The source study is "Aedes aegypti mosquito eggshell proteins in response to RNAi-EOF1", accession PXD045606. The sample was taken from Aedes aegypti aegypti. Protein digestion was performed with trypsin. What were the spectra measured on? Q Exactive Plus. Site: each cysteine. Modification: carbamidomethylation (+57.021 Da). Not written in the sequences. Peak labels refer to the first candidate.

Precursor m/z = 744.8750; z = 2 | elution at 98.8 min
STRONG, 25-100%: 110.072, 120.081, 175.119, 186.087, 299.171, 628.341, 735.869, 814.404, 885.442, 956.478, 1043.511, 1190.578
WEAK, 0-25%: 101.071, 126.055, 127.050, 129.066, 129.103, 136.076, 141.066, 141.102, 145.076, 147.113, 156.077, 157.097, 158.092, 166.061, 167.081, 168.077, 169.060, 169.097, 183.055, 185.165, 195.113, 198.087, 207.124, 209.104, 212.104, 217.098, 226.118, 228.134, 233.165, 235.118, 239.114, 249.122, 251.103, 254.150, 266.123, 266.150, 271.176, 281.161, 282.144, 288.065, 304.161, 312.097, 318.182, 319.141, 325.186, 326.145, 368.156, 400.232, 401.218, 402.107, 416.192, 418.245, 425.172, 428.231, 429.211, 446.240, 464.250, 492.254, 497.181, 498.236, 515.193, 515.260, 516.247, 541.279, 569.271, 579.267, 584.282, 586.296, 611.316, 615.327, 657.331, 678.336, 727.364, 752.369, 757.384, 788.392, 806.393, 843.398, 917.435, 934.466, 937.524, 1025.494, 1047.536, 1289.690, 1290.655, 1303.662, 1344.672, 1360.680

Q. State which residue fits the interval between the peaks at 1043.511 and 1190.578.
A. A gap of 147.067 fits phenylalanine (F), residue mass 147.068.

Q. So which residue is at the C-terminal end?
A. R, arginine.

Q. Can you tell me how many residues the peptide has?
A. 14 residues long.

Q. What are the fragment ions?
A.
y(1) +R: 175.119
y(2) +E: 304.161
y(5) +PNL: 628.341
y(6) +E: 757.384
y(7) +G: 814.404
y(8) +A: 885.442
y(9) +A: 956.478
y(10) +S: 1043.511
y(11) +F: 1190.578
y(12) +L: 1303.662
y(13) +G: 1360.680
b(2) +QG: 186.087
b(3) +L: 299.171
b(4) +F: 446.240
y(5)-NH3: 611.316
y(10)-H2O: 1025.494
b(2)-H2O: 168.077
b(2)-NH3: 169.060
b(3)-H2O: 281.161
b(3)-NH3: 282.144
b(4)-H2O: 428.231
b(4)-NH3: 429.211
b(5)-H2O: 515.260
b(5)-NH3: 516.247
b(6)-H2O: 586.296
b(7)-H2O: 657.331
b(9)-H2O: 843.398
a(1): 101.071
a(2): 158.092
a(3): 271.176
a(4): 418.245
prec-H2O(2+): 735.869
internal-AG: 129.066
internal-PN: 212.104
internal-NL: 228.134
internal-GLF: 318.182
internal-PNL: 325.186
imm(F): 120.081

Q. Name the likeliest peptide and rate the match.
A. QGLFSAAGEPNLER
How sure: confident

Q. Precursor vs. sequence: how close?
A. By calculation the m/z is 744.8757, which means an error of -0.9 ppm.

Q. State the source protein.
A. Uncharacterized protein (110675180, A0A6I8U9H1), residues 180 to 193.

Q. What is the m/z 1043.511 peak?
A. m/z 1043.511 is due to y(10), that is, the last 10 residues (SAAGEPNLER), charge 1+.

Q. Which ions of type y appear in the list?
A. y1, y2, y5, y6, y7, y8, y9, y10, y11, y12 and y13.